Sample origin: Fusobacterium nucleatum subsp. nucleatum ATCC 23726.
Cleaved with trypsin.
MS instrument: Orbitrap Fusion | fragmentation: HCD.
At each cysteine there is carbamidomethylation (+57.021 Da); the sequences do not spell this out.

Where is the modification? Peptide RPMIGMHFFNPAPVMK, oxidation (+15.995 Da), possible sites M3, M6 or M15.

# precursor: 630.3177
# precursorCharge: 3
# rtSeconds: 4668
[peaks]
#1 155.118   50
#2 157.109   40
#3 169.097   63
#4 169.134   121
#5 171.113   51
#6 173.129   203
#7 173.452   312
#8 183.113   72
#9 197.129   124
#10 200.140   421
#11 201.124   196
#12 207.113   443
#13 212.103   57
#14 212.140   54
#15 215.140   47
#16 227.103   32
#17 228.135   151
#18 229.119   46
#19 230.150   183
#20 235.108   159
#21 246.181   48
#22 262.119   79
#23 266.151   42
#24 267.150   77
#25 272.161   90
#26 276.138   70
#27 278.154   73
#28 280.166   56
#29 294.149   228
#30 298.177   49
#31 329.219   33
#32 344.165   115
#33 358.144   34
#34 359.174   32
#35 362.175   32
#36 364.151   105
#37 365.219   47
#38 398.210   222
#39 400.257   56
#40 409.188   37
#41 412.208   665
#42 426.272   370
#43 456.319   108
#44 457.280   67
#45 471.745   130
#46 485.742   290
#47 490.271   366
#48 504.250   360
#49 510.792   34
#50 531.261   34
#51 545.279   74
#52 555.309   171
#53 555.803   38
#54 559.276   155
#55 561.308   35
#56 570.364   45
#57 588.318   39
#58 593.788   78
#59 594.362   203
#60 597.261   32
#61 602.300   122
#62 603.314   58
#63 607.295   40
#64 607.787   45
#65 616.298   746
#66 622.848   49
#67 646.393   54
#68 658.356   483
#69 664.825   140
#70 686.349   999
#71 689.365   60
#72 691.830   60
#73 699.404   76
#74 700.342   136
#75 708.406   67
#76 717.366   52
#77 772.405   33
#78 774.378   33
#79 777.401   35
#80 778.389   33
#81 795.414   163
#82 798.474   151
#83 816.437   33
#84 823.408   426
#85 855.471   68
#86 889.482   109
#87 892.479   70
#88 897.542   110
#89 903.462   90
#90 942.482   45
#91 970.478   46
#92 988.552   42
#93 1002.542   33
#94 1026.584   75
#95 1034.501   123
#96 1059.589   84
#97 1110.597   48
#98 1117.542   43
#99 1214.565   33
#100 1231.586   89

ion(s): b7(2+) at 412.208, b10(2+) at 616.298 and b6 at 686.349 | fits: M15 | does not fit: M6. The fragment evidence, b7(2+) at 412.208, b10(2+) at 616.298 and b6 at 686.349, agrees with M15 but not with M3. The location is M15: RPMIGMHFFNPAPVM[Oxidation]K.

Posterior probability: 0.99
Fragment matches: 169.097 [internal PA] | 169.134 [internal PV-CO] | 171.113 [internal IG] | 197.129 [internal PV] | 212.103 [internal NP] | 230.150 [y2-CH4SO] | 262.119 [internal FN] | 266.151 [internal PAP] | 276.138 [y2-H2O] | 278.154 [b5(2+)] | 294.149 [y2] | 329.219 [y3-CH4SO] | 344.165 [internal PVM[Oxidation]] | 359.174 [internal FNP] | 365.219 [internal PAPV] | 409.188 [internal FFN] | 412.208 [b7(2+)] | 426.272 [y4-CH4SO] | 485.742 [b8(2+)] | 490.271 [y4] | 555.309 [b5] | 559.276 [b9(2+)] | 561.308 [y5] | 593.788 [y10-NH3(2+)] | 594.362 [y6-CH4SO] | 602.300 [y10(2+)] | 607.295 [b10-H2O(2+)] | 607.787 [b10-NH3(2+)] | 616.298 [b10(2+)] | 658.356 [y6] | 664.825 [b11(2+)] | 686.349 [b6] | 691.830 [b12-NH3(2+)] | 700.342 [b12(2+)] | 708.406 [y7-CH4SO] | 772.405 [y7] | 795.414 [a7] | 823.408 [b7] | 855.471 [y8-CH4SO] | 942.482 [a8] | 970.478 [b8] | 1002.542 [y9-CH4SO] | 1117.542 [b9] | 1214.565 [b10-NH3] | 1231.586 [b10]